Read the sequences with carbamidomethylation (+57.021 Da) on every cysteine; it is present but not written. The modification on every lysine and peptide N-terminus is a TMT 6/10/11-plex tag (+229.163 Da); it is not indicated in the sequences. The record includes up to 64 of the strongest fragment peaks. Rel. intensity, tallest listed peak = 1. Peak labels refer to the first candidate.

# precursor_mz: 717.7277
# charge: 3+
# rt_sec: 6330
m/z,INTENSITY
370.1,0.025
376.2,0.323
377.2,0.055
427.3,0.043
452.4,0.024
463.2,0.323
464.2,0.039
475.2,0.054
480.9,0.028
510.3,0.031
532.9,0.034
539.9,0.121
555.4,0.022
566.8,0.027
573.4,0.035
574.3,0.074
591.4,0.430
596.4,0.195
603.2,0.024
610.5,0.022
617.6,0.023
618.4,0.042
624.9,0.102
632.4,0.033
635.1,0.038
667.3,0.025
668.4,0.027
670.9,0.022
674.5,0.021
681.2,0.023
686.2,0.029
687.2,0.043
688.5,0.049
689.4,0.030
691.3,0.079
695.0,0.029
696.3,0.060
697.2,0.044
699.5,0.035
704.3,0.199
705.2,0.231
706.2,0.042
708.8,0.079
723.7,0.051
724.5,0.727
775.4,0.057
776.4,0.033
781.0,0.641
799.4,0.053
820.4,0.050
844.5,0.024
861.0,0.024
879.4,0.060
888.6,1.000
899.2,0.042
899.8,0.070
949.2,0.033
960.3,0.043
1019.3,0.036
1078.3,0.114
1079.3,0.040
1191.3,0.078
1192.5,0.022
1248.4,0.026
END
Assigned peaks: 376.2 -> y1 | 463.2 -> y2 | 591.4 -> y3 | 704.3 -> y4 | 775.4 -> y5 | 480.9 -> y7²⁺ | 844.5 -> y13²⁺ | 691.3 -> b4 | 820.4 -> b5 | 1078.3 -> b7 | 539.9 -> b7²⁺ | 596.4 -> b8²⁺ | 624.9 -> b9²⁺ | 724.5 -> b11²⁺ | 781.0 -> b12²⁺ | 888.6 -> b14²⁺ | 377.2 -> y1 iso1 | 776.4 -> y5 iso1 | 1079.3 -> b7 iso1
Match: AYQVEEEIGQAIQSK - almost certain, 99%
Mods: only the fixed ones
Molecular formula: C89[13C]8H157N21[15N]2O31
Calculated mass: 2150.1625 Da
Matched intensity: 70%
Cleavages seen: 11 of 14
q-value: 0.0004
Neutral mass: 2150.161 Da
Residues the ladder does not order: A1-Y2, Q3-V4

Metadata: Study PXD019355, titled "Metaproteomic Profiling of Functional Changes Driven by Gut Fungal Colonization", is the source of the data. The sample was sourced from Mus musculus. Sample details: material: jejunal tissue. The proteins had been digested by trypsin. Tandem mass spectra were obtained on Orbitrap Fusion Lumos by means of CID fragmentation. Fragments were measured at unit resolution, so match them within 0.5 m/z.